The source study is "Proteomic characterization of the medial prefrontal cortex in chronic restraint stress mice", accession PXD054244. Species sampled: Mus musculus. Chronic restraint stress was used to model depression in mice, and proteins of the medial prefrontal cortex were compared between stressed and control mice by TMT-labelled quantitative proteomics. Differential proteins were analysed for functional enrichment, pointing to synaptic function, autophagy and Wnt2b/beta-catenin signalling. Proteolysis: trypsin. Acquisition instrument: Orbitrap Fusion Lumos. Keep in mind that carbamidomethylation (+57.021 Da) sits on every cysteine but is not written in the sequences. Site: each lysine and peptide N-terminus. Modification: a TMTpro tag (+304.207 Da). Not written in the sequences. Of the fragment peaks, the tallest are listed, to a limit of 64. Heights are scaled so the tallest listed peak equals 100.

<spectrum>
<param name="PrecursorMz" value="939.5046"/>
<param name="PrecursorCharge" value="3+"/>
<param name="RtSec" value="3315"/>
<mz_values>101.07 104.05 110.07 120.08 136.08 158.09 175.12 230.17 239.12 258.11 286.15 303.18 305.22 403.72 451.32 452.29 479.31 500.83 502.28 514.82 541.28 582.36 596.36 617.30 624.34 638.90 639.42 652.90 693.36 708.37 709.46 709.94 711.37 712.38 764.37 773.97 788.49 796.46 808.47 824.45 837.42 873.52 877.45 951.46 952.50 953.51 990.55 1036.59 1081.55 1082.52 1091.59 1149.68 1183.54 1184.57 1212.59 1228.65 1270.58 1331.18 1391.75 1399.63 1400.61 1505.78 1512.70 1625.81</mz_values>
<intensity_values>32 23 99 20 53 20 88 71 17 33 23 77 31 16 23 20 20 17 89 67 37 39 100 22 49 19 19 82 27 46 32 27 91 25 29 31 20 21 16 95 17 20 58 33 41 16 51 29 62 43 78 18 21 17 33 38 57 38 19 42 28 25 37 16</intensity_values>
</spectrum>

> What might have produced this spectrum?
GKYAYLLESTMNEYIEQR
Estimated confidence: 99%

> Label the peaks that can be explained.
101.07	immonium Q
104.05	immonium M
136.08	immonium Y
158.09	y1-NH3+
175.12	y1+
286.15	y2-NH3+
303.18	y2+
305.22	whole tag
479.31	b3++
514.82	b4++
596.36	b5++
652.90	b6++
708.37	y5+
773.97	b8++
808.47	b9-H2O++
837.42	y6+
951.46	y7+
990.55	b12++
1183.54	y9+
1270.58	y10+
1399.63	y11+
1512.70	y12+
1625.81	y13+
Likely interfering peptide: FGDSLQEMVNYHTILFDQAQR, charge 3, m/z 939.47; its peaks: y4+ 502.28, y5+ 617.30, b3+ 624.34, b4+ 711.37, y6+ 764.37, b5+ 824.45, y7+ 877.45, b7+ 1081.55, y9+ 1091.59, b8+ 1212.59, y10+ 1228.65